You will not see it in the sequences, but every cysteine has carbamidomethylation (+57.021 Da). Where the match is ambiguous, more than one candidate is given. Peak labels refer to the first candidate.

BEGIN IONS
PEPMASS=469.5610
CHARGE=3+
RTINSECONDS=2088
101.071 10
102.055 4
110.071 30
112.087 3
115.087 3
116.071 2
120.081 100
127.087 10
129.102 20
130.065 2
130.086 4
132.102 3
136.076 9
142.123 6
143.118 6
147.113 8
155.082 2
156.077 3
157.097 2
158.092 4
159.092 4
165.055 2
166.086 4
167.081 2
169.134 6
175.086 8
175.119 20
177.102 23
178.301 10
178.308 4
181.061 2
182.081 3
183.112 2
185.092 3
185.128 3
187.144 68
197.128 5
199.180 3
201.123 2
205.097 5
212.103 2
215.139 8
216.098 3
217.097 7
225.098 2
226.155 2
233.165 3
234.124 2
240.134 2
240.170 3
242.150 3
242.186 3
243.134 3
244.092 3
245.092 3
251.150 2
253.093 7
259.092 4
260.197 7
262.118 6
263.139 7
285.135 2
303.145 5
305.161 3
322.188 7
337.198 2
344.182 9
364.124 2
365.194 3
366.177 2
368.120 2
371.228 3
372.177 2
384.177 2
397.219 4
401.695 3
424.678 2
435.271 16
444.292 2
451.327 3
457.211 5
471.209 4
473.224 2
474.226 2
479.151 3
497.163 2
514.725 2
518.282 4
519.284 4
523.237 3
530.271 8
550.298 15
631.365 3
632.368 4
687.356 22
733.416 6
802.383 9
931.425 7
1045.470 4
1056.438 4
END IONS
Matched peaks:
175.119 → y1 +R
322.188 → y2 +F
435.271 → y3 +I
550.298 → y4 +D
687.356 → y5 +H
344.182 → y5++
802.383 → y6 +D
401.695 → y6++
931.425 → y7 +E
1045.470 → y8 +N
523.237 → y8++
215.139 → b2 +TI
158.092 → y1-NH3
305.161 → y2-NH3
457.211 → y7-H2O++
514.725 → y8-NH3++
197.128 → b2-H2O
187.144 → a2
216.098 → internal-NE-CO
225.098 → internal-DH-CO
234.124 → internal-FN-CO
244.092 → internal-NE
253.093 → internal-DH
262.118 → internal-FN
366.177 → internal-HDI
368.120 → internal-DHD
497.163 → internal-EDHD
102.055 → E immonium
110.071 → H immonium
112.087 → R-NH3 immonium
120.081 → F immonium
Call: TIFNEDHDIFR
Probability correct: 99%
Elemental formula: C63H91N17O20
Calculated mass: 1405.6626 Da
Precursor error: -1.0 ppm
Matched intensity: 55%
Backbone bonds with an ion: 9 of 10
Organism: Scylla paramamosain
Order not shown by the fragments: T1-I2

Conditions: This one is from Scylla paramamosain. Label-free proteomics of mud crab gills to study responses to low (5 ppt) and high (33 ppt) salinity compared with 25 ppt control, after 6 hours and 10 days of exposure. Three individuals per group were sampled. The proteins were cleaved with trypsin. For these measurements the instrument was Orbitrap Fusion Lumos and fragmentation was done by HCD.